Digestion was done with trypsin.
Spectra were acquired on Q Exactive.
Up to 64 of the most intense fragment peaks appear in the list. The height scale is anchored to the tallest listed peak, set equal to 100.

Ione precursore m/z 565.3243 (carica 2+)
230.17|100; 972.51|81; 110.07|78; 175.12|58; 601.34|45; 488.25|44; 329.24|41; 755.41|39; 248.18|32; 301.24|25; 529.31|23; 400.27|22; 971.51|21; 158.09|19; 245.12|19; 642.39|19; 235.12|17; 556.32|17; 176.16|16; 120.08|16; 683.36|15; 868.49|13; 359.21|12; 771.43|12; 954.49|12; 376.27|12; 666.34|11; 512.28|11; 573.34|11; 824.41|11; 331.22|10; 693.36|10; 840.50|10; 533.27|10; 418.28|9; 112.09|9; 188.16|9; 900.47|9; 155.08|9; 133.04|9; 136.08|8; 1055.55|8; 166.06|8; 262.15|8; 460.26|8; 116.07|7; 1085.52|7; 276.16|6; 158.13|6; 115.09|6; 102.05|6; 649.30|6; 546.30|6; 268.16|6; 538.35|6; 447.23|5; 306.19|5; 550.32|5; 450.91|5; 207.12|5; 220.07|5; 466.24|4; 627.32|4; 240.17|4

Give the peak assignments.
175.12 y1 +R; 262.15 y2 +S; 529.31 y5 +PGI; 642.39 y6 +I; 771.43 y7 +E; 359.21 b1 +[TMT6plex]-E; 488.25 b2 +E; 601.34 b3 +I; 755.41 b5 +PG; 868.49 b6 +I; 158.09 y1-17; 245.12 y2-17; 512.28 y5-17; 331.22 a1; 460.26 a2; 573.34 a3; 840.50 a6; 556.32 parent-18^2+; 268.16 int(IPG); 102.05 immonium E; 112.09 immonium R-17; 230.17 tag ion

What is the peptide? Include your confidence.
#1 [TMT6plex]-EEIPGISR (confidence 99%)

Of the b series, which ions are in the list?
b1, b2, b3, b5 and b6.

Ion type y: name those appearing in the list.
y1, y2, y5, y6 and y7.

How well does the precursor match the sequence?
The mass error is -0.1 ppm, as the calculated m/z is 565.3244.